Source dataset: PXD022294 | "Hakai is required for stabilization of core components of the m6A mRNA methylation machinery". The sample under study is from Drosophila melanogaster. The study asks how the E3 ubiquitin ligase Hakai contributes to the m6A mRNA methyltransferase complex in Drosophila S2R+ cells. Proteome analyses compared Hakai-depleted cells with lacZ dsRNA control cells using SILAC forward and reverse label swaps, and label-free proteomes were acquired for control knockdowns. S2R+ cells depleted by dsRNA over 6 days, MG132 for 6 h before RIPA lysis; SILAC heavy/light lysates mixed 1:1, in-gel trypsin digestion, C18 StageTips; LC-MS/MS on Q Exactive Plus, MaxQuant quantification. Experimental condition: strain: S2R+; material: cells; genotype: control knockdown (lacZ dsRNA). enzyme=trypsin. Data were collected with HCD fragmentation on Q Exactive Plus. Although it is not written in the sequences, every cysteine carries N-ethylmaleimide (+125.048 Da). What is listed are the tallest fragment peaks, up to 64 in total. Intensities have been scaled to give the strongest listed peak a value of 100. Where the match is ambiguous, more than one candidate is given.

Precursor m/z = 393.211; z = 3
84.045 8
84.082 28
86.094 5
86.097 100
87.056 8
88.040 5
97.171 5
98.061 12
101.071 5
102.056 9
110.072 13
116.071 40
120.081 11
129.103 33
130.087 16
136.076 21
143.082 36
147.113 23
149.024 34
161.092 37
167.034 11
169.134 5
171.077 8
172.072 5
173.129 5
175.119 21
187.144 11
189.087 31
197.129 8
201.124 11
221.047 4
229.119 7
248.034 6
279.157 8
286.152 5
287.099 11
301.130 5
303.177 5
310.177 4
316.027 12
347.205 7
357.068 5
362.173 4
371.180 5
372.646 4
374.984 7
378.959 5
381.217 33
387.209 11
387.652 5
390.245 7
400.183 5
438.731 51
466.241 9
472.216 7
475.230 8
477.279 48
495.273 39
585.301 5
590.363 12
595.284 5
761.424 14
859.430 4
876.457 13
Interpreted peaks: 84.082 is imm(K-NH3), 86.097 is imm(L/I), 87.056 is imm(N), 88.040 is imm(D), 161.092 is a2, 171.077 is b2-H2O, 172.072 is internal GN, 173.129 is internal IS-CO, 175.119 is y1, 189.087 is b2, 201.124 is internal IS, 229.119 is internal LD, 287.099 is internal DGN, 381.217 is y7++, 387.209 is prec-H2O+++, 390.245 is y3, 400.183 is internal LDGN, 438.731 is y8++, 477.279 is y4, 495.273 is y9++, 590.363 is y5, 761.424 is y7, 859.430 is y8-NH3, 876.457 is y8
Candidate sequences:
1) STLDGNISSKR: 99%
Mods: none
Chemical formula: C47H84N16O19
Calculated mass: 1176.6099 Da
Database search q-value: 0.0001
Species: Drosophila melanogaster
Neutral mass: 1176.611 Da
Likely also present: EREGLEYQR, 3+, precursor 393.86. Ions: 286.152 is b2, 303.177 is y2, 466.241 is y3, 472.216 is b4, 585.301 is b5, 595.284 is y4